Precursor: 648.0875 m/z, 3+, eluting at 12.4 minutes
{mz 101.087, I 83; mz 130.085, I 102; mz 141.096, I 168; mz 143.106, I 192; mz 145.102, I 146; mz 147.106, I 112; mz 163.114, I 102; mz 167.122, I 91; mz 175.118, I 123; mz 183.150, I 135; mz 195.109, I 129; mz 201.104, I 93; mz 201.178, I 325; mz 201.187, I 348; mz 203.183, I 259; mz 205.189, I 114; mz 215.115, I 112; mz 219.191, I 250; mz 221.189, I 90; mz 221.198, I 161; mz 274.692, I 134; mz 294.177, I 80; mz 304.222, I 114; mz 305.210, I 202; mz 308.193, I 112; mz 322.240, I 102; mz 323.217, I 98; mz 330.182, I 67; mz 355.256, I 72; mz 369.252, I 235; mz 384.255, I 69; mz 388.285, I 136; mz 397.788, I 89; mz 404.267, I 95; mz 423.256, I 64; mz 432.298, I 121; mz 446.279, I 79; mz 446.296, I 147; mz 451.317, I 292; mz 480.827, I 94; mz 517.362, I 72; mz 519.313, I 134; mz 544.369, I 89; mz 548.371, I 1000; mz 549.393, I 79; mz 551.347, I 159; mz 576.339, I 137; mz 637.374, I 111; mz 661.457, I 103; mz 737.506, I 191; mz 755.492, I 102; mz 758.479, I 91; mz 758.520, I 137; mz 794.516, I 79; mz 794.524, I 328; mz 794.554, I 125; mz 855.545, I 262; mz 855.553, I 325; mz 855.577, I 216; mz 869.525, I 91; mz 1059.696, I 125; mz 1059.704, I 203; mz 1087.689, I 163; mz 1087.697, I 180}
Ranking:
* (itraq8)-K(itraq8)GPPVPPLPK(itraq8) - 99%
Chemical formula: C71[13C]21H156N21[15N]3O20
Precursor mass error: -7.0 ppm
Cleavages seen: 8 of 9
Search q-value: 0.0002
Precursor neutral mass: 1941.241 Da
Order not fixed by the main ion series: P4-V5
Fragment ions:
ion	m/z
y1	451.317
y2	548.371
y2++	274.692
y3	661.457
y4	758.520
y5	855.553
b1	737.506
b2	794.524
b3++	446.296
b5	1087.697
a5	1059.704
intact tag	305.210

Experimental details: The specimen is from Rattus norvegicus. Peptides were generated by digestion with trypsin. Analysis was carried out on TripleTOF 5600.